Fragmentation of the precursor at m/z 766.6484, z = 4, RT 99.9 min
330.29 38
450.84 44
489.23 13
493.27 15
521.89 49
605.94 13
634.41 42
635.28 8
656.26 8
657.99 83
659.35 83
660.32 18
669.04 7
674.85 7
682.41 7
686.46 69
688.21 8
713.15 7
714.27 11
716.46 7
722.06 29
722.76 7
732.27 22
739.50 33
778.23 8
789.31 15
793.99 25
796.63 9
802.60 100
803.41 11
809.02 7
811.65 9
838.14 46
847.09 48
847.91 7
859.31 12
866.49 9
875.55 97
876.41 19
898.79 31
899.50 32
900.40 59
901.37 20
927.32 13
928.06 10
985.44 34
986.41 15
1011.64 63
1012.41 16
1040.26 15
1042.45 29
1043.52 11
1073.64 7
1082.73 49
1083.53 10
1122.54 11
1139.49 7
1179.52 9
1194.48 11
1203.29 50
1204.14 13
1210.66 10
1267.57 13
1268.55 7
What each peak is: y4 659.35; y4^2+ 330.29; y7 900.40; y7^2+ 450.84; y11^2+ 657.99; y12^2+ 686.46; y15^2+ 793.99; y17^2+ 898.79; y18^2+ 927.32; y20^2+ 1011.64; y21^2+ 1040.26; b6 732.27; b7 789.31; b9 985.44; b10 1042.45; b11 1139.49; b12 1210.66; b12^2+ 605.94; b13 1267.57; b15^2+ 739.50; b17^2+ 811.65; b18^2+ 847.09; b19^2+ 875.55; b23^2+ 1082.73; b26^2+ 1203.29; b6-18 714.27; b18-18^2+ 838.14; b19-18^2+ 866.49; b23-18^2+ 1073.64; y2 or b3 489.23; y4 M+1 660.32; y7 M+1 901.37; b9 M+1 986.41; b10 M+1 1043.52; b13 M+1 1268.55
Sequence: [TMT6plex]-GSDGSVGPVGPAGPIGSAGPP[Oxidation]GFP[Oxidation]GAP[Oxidation]GP[Oxidation]K[TMT6plex]
Probability correct: 0.35
Alternatives: something else (prob. 0.65)

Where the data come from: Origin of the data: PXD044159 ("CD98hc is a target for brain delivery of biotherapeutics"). Sample source (organism): Homo sapiens. The peptides come from proteins digested with trypsin. These are CID spectra acquired on Orbitrap Fusion. Low-resolution MS/MS; allow 0.5 m/z on fragment masses.